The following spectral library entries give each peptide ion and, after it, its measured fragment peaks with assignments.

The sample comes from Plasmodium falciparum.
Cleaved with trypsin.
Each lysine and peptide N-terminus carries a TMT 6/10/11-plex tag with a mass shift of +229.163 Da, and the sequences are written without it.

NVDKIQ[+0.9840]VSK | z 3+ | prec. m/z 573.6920
peak 110.071 I=3.9
peak 158.136 I=7.4
peak 175.156 I=3.3
peak 176.159 I=10.9
peak 188.159 I=7.5
peak 230.170 I=71.0 intact tag
peak 247.196 I=12.3
peak 316.217 I=4.2 a1
peak 344.212 I=18.5 b1
peak 376.275 I=18.5 y1
peak 415.286 I=3.9 a2
peak 443.281 I=5.4 b2
peak 458.286 I=9.6 b4 2+
peak 463.307 I=13.0 y2
peak 500.831 I=5.2
peak 514.828 I=5.6 b5 2+
peak 558.308 I=23.3 b3
peak 562.375 I=11.4 y3
peak 567.689 I=3.6 prec-H2O 3+
peak 568.018 I=6.1 prec-NH3 3+
peak 579.349 I=19.1 b6 2+
peak 581.383 I=30.7 y6 2+
peak 628.883 I=6.3 b7 2+
peak 638.896 I=5.2 y7 2+
peak 681.405 I=5.7
peak 688.431 I=5.9 y8 2+
peak 691.417 I=10.7 y4
peak 745.452 I=10.8
peak 758.437 I=3.4
peak 770.372 I=4.7
peak 772.459 I=9.7
peak 780.970 I=6.2
peak 781.469 I=100.0
peak 804.501 I=5.8 y5
peak 988.514 I=12.6
peak 989.516 I=13.2
peak 1000.563 I=4.4
peak 1004.631 I=7.3
peak 1099.631 I=3.3
peak 1404.804 I=15.6
Estimated confidence: 99%

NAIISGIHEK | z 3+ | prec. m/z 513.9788
peak 110.071 I=100.0 imm. H
peak 120.081 I=4.7
peak 175.119 I=2.9
peak 210.087 I=11.4
peak 230.170 I=29.2 intact tag
peak 238.082 I=7.2
peak 239.113 I=3.9 internal HE-CO
peak 247.196 I=6.4
peak 248.180 I=5.1
peak 250.180 I=6.4
peak 250.673 I=4.0
peak 267.108 I=5.2 internal HE
peak 303.681 I=4.3
peak 321.692 I=39.6 y3 2+
peak 344.213 I=7.0 b1
peak 347.179 I=3.6
peak 376.275 I=35.2 y1
peak 387.255 I=4.5 a2
peak 394.755 I=3.7
peak 408.752 I=10.1
peak 415.250 I=27.9 b2
peak 451.297 I=11.7
peak 465.294 I=7.8
peak 485.248 I=3.8
peak 487.307 I=5.0 y2-H2O
peak 500.339 I=4.6 a3
peak 505.318 I=46.4 y2
peak 523.344 I=4.0
peak 528.334 I=37.5 b3
peak 568.773 I=3.0
peak 641.418 I=12.9 b4
peak 642.376 I=21.1 y3
peak 693.448 I=3.1
peak 728.448 I=8.2 b5
peak 767.460 I=10.4 b6-H2O
peak 785.470 I=28.2 b6
peak 790.501 I=9.0
peak 870.561 I=4.7 a7
peak 898.554 I=9.4 b7
peak 899.501 I=3.4
Estimated confidence: 99%

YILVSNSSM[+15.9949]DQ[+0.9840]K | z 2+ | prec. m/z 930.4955
peak 110.071 I=3.8
peak 173.149 I=3.8
peak 176.160 I=3.2
peak 230.170 I=54.4 intact tag
peak 248.181 I=3.7
peak 273.211 I=3.2
peak 301.243 I=2.5
peak 365.238 I=12.1 a1
peak 376.275 I=16.1 y1
peak 393.233 I=35.0 b1
peak 478.322 I=7.4 a2
peak 487.306 I=3.2 y2-H2O
peak 505.317 I=28.3 y2
peak 506.317 I=31.6 b2
peak 591.405 I=3.6 a3
peak 619.401 I=37.6 b3
peak 620.345 I=5.1 y3
peak 677.365 I=3.9
peak 690.475 I=2.7 a4
peak 703.382 I=3.8 y4-CH4SO
peak 718.468 I=21.4 b4
peak 790.411 I=4.2 y5-CH4SO
peak 805.502 I=5.5 b5
peak 877.442 I=5.6 y6-CH4SO
peak 889.490 I=5.0
peak 898.494 I=100.0 prec-CH4SO 2+
peak 919.545 I=4.0 b6
peak 922.978 I=4.2
peak 991.485 I=5.6 y7-CH4SO
peak 1006.571 I=4.0 b7
peak 1078.518 I=19.4 y8-CH4SO
peak 1142.513 I=4.3 y8
peak 1177.587 I=11.7 y9-CH4SO
peak 1241.582 I=2.9 y9
peak 1290.671 I=11.0 y10-CH4SO
peak 1403.759 I=6.2 y11-CH4SO
peak 1566.816 I=3.6
peak 1637.848 I=3.3
peak 1638.851 I=7.0
peak 1640.862 I=11.6
Estimated confidence: 99%

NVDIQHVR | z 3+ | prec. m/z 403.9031
peak 101.071 I=12.5 imm. Q
peak 110.071 I=25.7 imm. H
peak 158.092 I=4.4 y1-NH3
peak 175.119 I=37.0 y1
peak 176.095 I=3.6
peak 181.145 I=8.7
peak 197.139 I=5.6
peak 199.633 I=3.8
peak 202.111 I=3.8
peak 206.127 I=11.4 y3 2+
peak 209.139 I=7.4 internal HV-CO
peak 221.103 I=6.2
peak 224.190 I=21.2
peak 230.170 I=15.5 intact tag
peak 237.134 I=7.3 internal HV
peak 248.114 I=4.2
peak 249.098 I=14.8
peak 257.160 I=4.4 y2-NH3
peak 261.150 I=7.2
peak 261.642 I=6.2 y4-NH3 2+
peak 274.187 I=20.4 y2
peak 309.178 I=4.0
peak 316.218 I=4.2 a1
peak 344.212 I=35.5 b1
peak 348.166 I=4.1
peak 371.256 I=15.2
peak 394.219 I=5.5 y3-NH3
peak 411.246 I=38.2 y3
peak 415.286 I=9.3 a2
peak 443.281 I=28.2 b2
peak 486.323 I=3.8
peak 521.294 I=4.0 y4-H2O
peak 522.277 I=23.0 y4-NH3
peak 539.304 I=24.0 y4
peak 558.308 I=100.0 b3
peak 648.432 I=5.0
peak 649.431 I=5.2
peak 652.388 I=5.0 y5
peak 652.439 I=3.8
peak 671.391 I=7.2 b4
Estimated confidence: 99%